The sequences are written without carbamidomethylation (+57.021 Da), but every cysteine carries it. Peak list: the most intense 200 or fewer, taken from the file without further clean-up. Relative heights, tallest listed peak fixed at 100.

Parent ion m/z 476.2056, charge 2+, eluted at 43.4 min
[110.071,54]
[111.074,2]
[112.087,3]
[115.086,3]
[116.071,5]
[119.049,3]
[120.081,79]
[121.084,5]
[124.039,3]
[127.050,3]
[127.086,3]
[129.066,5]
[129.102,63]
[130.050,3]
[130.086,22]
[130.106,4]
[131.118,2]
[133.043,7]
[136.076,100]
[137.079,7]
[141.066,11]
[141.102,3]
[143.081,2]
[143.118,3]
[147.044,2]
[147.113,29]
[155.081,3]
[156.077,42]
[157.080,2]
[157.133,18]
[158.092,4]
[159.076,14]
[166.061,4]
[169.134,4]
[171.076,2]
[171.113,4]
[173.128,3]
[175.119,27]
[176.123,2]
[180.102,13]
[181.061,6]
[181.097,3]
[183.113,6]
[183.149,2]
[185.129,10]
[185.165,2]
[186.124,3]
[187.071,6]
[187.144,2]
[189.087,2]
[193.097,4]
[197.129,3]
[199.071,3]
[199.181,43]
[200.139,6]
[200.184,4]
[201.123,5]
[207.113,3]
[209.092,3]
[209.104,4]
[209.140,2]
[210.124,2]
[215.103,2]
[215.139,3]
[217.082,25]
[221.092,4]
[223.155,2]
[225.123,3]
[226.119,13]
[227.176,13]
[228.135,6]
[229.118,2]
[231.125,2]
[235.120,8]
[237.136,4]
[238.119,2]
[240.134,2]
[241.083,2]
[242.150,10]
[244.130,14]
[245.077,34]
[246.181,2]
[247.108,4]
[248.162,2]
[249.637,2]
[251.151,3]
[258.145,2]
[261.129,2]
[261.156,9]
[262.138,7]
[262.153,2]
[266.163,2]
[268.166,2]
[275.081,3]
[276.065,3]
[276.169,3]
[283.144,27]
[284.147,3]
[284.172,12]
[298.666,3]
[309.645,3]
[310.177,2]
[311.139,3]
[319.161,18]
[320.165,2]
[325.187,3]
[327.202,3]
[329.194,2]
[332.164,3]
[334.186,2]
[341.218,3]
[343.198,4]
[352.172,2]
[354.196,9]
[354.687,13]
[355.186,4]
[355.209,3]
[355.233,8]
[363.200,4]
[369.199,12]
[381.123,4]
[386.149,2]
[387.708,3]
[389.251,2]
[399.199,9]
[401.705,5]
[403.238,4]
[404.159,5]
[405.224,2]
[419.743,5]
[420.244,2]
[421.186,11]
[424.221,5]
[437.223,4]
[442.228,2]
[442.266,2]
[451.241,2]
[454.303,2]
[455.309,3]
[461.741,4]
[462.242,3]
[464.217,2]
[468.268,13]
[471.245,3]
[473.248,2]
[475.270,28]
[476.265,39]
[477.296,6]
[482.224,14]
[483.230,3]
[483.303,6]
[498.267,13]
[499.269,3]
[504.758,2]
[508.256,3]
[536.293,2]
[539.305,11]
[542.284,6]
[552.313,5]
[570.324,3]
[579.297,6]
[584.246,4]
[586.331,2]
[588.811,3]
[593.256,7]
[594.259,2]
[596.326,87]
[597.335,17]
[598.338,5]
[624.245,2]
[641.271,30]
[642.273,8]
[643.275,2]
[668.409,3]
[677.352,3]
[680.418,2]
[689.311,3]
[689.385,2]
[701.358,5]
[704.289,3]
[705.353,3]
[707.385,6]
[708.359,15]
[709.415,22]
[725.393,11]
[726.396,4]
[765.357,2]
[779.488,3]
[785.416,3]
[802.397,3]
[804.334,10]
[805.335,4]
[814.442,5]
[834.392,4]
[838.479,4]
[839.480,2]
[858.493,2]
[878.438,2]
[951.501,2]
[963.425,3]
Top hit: FYGYCNK
Conf.: 0.99
Elemental formula: C44H58N10O12S
Calculated monoisotopic mass: 950.3956 Da
Mass error: +1.1 ppm
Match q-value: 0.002
Neutral mass: 950.397 Da
Order not fixed by the main ion series: none
Marked peaks: 120.081 immonium F, 121.084 immonium F isotope, 129.102 y_1-H2O, 130.086 y_1-NH3, 130.106 y_1-H2O isotope, 133.043 immonium C(cam), 136.076 immonium Y, 137.079 immonium Y isotope, 147.113 y_1, 244.130 y_2-NH3, 261.156 y_2, 283.144 a_2, 284.147 a_2 isotope, 311.139 b_2, 381.123 internal GYC, 404.159 y_3-NH3, 421.186 y_3, 584.246 y_4, 624.245 y_5-NH3, 641.271 y_5, 642.273 y_5 isotope, 643.275 y_5 2nd isotope, 804.334 y_6, 805.335 y_6 isotope

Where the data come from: Digestion protease: trypsin. Mass spectrometer Orbitrap Exploris 480, fragmentation HCD.